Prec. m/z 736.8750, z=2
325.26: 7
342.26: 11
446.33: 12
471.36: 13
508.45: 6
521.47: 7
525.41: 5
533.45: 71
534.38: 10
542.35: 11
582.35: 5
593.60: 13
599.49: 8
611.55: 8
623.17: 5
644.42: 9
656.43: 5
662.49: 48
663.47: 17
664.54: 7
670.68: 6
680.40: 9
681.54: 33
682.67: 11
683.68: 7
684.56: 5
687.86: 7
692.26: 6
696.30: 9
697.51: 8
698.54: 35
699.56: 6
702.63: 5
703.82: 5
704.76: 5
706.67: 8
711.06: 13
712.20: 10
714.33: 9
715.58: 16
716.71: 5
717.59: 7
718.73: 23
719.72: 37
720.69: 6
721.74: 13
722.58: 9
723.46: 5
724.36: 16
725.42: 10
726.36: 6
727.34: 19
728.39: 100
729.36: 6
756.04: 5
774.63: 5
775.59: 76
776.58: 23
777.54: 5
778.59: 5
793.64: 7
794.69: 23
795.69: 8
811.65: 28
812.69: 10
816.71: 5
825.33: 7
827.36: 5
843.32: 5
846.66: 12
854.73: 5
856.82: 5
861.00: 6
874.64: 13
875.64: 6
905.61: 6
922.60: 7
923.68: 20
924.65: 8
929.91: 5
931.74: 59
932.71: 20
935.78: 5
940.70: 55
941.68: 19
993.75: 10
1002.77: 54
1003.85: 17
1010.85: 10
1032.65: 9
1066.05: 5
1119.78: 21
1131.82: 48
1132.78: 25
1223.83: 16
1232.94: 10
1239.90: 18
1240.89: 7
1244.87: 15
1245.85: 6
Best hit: NNLEAGVLEPAMSK (prob. 99%)
Modified residues: none
Theoretical neutral mass: 1471.7341 Da
Error: +0.9 ppm
Explained intensity: 57%
Backbone bonds with an ion: 9 of 13
Neutral mass: 1471.735 Da
Residues whose order the peaks leave open: P10-M12, S13-K14
Peak identities: 775.59 y7+, 533.45 y5+, 931.74 y9+, 940.70 b9+, 1002.77 y10+, 662.49 y6+, 1131.82 y11+, 698.54 b7+, 681.54 b7-NH3+, 811.65 b8+, 1132.78 y11+ iso1, 794.69 b8-NH3+, 776.58 y7+ iso1, 923.68 b9-NH3+, 932.71 y9+ iso1, 941.68 b9+ iso1, 1239.90 b12+, 663.47 y6+ iso1, 1003.85 y10+ iso1, 1244.87 y12+, 874.64 y8+, 471.36 b4+, 342.26 b3+, 542.35 b5+, 682.67 b7-NH3+ iso1, 534.38 y5+ iso1, 812.69 b8+ iso1, 924.65 b9-NH3+ iso1, 599.49 b6+, 795.69 b8-NH3+ iso1, 922.60 b9-H2O+, 793.64 b8-H2O+, 1240.89 b12+ iso1, 325.26 b3-NH3+, 699.56 b7+ iso1, 875.64 y8+ iso1, 1245.85 y12+ iso1, 525.41 b5-NH3+

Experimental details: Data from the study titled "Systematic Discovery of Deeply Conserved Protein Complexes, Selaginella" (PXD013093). Organism of origin: Selaginella moellendorffii. Enzymatic digestion was performed using trypsin. Spectra were acquired on Orbitrap Fusion Lumos. Low-resolution MS/MS; allow 0.5 m/z on fragment masses.